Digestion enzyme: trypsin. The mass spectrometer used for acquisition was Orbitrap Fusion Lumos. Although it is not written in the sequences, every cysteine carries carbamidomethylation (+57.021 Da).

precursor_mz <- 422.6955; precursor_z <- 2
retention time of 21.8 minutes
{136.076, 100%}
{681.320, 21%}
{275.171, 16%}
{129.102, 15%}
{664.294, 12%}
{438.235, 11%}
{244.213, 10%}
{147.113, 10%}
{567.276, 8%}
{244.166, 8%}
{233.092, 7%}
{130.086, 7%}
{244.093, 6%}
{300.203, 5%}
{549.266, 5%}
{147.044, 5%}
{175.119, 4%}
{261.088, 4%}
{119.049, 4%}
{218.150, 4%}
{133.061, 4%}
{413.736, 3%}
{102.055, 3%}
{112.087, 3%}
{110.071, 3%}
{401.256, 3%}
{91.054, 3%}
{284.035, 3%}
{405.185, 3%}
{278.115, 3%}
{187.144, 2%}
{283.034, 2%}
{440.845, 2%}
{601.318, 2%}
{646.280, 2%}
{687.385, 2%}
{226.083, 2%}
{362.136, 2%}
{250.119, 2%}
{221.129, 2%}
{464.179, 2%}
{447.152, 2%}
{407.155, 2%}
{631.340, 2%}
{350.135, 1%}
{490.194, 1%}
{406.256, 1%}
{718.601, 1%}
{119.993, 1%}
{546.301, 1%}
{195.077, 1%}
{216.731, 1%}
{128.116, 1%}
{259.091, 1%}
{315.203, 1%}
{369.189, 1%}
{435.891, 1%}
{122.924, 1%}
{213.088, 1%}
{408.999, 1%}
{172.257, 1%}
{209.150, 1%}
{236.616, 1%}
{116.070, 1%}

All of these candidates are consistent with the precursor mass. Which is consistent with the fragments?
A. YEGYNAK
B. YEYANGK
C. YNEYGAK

YNEYGAK, option C. Matches among the b and y ions: 4 for A, 2 for B and 8 for C.

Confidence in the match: very high, 99%
Interpreted peaks: 136.076 [immonium Y] | 681.320 [y6] | 275.171 [y3] | 129.102 [y1-H2O] | 664.294 [y6-NH3] | 438.235 [y4] | 147.113 [y1] | 567.276 [y5] | 130.086 [y1-NH3] | 244.093 [int(NE)] | 549.266 [y5-H2O] | 261.088 [b2-NH3] | 218.150 [y2] | 102.055 [immonium E] | 278.115 [b2] | 226.083 [int(NE-H2O)] | 250.119 [a2] | 464.179 [int(NEYG)] | 407.155 [b3] | 350.135 [int(EYG)]